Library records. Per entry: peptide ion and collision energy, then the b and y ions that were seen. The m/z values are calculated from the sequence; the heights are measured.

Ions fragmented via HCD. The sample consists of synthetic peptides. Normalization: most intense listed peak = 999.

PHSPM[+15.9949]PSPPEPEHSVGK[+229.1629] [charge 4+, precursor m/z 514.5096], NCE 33
235.1190 80 b2
283.6232 120 b5²⁺
322.1510 40 b3
332.1496 10 b6²⁺
375.6656 80 b7²⁺
376.2757 50 y1
378.7319 40 y5²⁺
419.2037 10 b4
433.2972 90 y2
435.9049 90 y10³⁺
443.2532 10 y6²⁺
491.7796 140 y7²⁺
532.3656 40 y3
556.3009 30 y8²⁺
566.2391 220 b5
604.8273 170 y9²⁺
619.3976 70 y4
653.3536 999 y10²⁺
696.8697 10 y11²⁺
745.3961 40 y12²⁺
750.3239 10 b7
756.4565 30 y5
885.4991 80 y6
982.5519 40 y7

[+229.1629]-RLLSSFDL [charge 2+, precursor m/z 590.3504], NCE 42
132.1019 350 y1
247.1288 210 y2
350.2394 130 b4²⁺
386.2713 140 b1
393.7554 260 b5²⁺
467.2896 150 b6²⁺
499.3554 40 b2
524.8030 999 b7²⁺
612.4395 60 b3
699.4715 50 b4
786.5035 160 b5
1048.5989 90 b7

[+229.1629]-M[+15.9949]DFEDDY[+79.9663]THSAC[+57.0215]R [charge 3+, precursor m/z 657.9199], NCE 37
175.1190 190 y1
315.6425 360 y5²⁺
335.1496 100 y2
366.1663 120 y6²⁺
377.2056 30 b1
406.1867 270 y3
487.6811 170 y7²⁺
492.2325 180 b2
493.2188 999 y4
545.1946 150 y8²⁺
602.7081 60 y9²⁺
630.2776 539 y5
639.3010 100 b3
667.2294 20 y10²⁺
731.3253 280 y6
740.2705 20 b9²⁺
740.7636 40 y11²⁺
768.3436 60 b4
798.2770 20 y12²⁺
883.3705 60 b5
974.3550 60 y7
998.3975 150 b6
1089.3820 40 y8
1204.4089 60 y9
1241.4271 30 b7
1333.4514 10 y10
1342.4747 10 b8

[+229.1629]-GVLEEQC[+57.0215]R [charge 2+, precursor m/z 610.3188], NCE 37
175.1190 549 y1
287.1917 340 b1
335.1496 110 y2
386.2601 559 b2
463.2082 500 y3
499.3441 659 b3
592.2508 509 y4
628.3867 999 b4
721.2933 190 y5
757.4293 839 b5
834.3774 340 y6
885.4879 490 b6
933.4459 170 y7

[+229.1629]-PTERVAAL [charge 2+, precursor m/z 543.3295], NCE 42
132.1019 543 y1
203.1390 473 y2
357.2108 999 b4²⁺
406.7450 158 b5²⁺
428.2707 964 b2
442.2636 280 b6²⁺
477.7821 175 b7²⁺
529.3456 561 y5
557.3132 648 b3
658.3882 140 y6
759.4359 193 y7
812.4828 35 b5

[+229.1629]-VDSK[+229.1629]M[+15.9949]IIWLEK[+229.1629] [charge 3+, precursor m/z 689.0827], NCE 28
329.2386 100 b1
376.2757 280 y1
444.2656 350 b2
444.7814 80 b4²⁺
505.3183 290 y2
518.2991 130 b5²⁺
574.8411 440 b6²⁺
618.4024 340 y3
631.3831 999 b7²⁺
724.4228 370 b8²⁺
780.9648 240 b9²⁺
804.4817 490 y4
811.4912 250 y9²⁺
845.4861 140 b10²⁺
869.0047 80 y10²⁺
917.5658 150 y5

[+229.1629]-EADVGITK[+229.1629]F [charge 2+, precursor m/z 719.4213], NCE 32
359.2128 290 b1
430.2499 150 b2
523.3442 200 y2
545.2769 999 b3
624.3918 340 y3
636.8818 300 b8²⁺
644.3453 260 b4
701.3668 350 b5
737.4759 90 y4
794.4974 470 y5
814.4508 330 b6
893.5658 619 y6
915.4985 140 b7
1008.5927 180 y7
1079.6299 260 y8

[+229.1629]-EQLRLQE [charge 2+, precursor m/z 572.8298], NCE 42
148.0604 100 y1
276.1190 90 y2
359.2128 480 b1
378.7319 629 b4²⁺
389.2031 30 y3
435.2740 80 b5²⁺
487.2714 999 b2
499.3032 220 b6²⁺
545.3042 100 y4
600.3555 430 b3
658.3882 120 y5
786.4468 320 y6

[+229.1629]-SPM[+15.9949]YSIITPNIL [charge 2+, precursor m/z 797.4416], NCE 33
132.1019 20 y1
245.1860 100 y2
317.2022 80 b1
359.2289 40 y3
456.2816 859 y4
557.3293 220 y5
561.2904 120 b3
724.3537 120 b4
811.3857 330 b5
924.4698 689 b6
1037.5538 669 b7
1138.6016 999 b8
1349.6973 110 b10

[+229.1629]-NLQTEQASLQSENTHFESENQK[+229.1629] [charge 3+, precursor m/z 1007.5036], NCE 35
344.2131 390 b1
376.2757 829 y1
457.2972 190 b2
585.3558 539 b3
618.3773 290 y3
624.3145 120 y8²⁺
686.4034 320 b4
747.4199 150 y4
815.4460 509 b5
834.4518 539 y5
943.5046 999 b6
963.4944 639 y6
1014.5417 450 b7
1101.5737 380 b8
1110.5629 809 y7
1214.6578 160 b9
1247.6218 170 y8
1342.7164 190 b10
1678.7870 110 y12